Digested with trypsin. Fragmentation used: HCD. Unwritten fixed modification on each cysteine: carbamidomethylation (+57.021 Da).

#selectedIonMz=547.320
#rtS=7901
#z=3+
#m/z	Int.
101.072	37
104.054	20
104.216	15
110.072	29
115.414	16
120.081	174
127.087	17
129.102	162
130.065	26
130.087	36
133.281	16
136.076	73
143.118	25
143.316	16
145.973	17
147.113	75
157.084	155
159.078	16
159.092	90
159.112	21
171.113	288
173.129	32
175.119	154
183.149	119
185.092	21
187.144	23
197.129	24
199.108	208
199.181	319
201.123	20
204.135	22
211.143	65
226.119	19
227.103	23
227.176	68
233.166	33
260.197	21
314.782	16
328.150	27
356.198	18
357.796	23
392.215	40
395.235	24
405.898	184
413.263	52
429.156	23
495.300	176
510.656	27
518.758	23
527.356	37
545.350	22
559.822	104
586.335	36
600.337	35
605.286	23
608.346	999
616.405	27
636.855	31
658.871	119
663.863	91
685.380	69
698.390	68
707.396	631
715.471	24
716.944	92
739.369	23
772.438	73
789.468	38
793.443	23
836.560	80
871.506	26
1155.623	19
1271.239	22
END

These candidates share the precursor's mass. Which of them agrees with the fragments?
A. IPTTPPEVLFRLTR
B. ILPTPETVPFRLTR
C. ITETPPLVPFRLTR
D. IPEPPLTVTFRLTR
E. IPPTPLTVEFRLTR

ILPTPETVPFRLTR, choice B. b and y ions matched: 3 for A, 10 for B, 4 for C, 3 for D and 3 for E.

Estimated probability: 99%
Annotation:
mz,ion
120.081,Imm-F
171.113,int(PT-CO)
173.129,int(TV-CO)
175.119,y_1+
183.149,int(LP-CO)
197.129,int(VP)
199.108,int(PT)
199.181,a_2+
201.123,int(TV)
211.143,int(LP)
227.103,int(PE)
227.176,b_2+
328.150,int(TPE)
395.235,y_6++
495.300,y_8++
545.350,y_4+
559.822,y_9++
608.346,y_10++
658.871,y_11++
698.390,y_12-H2O++
707.396,y_12++
772.438,y_6-NH3+
789.468,y_6+
871.506,y_7-NH3+